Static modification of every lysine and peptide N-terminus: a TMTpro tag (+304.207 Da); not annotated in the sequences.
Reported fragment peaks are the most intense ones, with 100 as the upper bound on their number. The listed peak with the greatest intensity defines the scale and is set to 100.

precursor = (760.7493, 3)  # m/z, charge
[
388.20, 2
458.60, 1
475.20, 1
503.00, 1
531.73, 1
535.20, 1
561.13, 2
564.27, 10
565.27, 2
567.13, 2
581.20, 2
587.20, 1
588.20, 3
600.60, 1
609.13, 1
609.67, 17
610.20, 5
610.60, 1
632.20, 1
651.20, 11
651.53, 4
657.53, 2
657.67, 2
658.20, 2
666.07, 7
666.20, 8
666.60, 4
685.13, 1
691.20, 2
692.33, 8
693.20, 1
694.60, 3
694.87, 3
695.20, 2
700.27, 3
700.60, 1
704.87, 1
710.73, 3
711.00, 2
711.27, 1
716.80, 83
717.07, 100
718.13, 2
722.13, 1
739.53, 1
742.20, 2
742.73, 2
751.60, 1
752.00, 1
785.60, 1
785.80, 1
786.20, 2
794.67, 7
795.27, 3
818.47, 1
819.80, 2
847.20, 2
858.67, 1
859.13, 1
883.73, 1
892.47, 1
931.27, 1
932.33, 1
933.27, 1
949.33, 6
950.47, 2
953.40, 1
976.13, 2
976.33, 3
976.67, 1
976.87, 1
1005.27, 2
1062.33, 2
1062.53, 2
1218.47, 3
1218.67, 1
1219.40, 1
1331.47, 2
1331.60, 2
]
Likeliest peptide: DDPSQSANVLGEAQKL, 99%
Molecular formula: C85[13C]14H164N22[15N]4O34 | Bonds covered: 7 of 15 | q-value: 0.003 | Source protein: Immunoglobulin G-binding protein A (spa, P38507) | Organism: Staphylococcus aureus | Peptide ends: one end was not made by the enzyme | Residues whose order the peaks leave open: D1-Q5, S6-A7, N8-V9, E12-A13, K15-L16
Labelled peaks: 564.27 [y2+ +KL] | 692.33 [y3+ +Q] | 949.33 [y6+ +GEA] | 717.07 [y11++] | 847.20 [b5+] | 1005.27 [b7+ +SA] | 1218.47 [b9+ +NV] | 609.67 [b9++] | 666.20 [b10++ +L] | 694.87 [b11++ +G] | 794.67 [b13++ +EA] | 565.27 [y2+ M+1] | 693.20 [y3+ M+1] | 950.47 [y6+ M+1]

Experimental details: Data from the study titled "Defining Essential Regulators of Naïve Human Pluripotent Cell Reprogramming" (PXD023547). Material from Homo sapiens was analysed. Conditions of this sample: material: pluripotent stem cell chromatin; extract: anti-PCGF3+5 chromatin immunoprecipitation (RIME). The enzyme used for digestion was trypsin. Fragmentation: CID; instrument: Orbitrap Fusion Lumos. The fragment scans are low resolution (about ±0.5 m/z).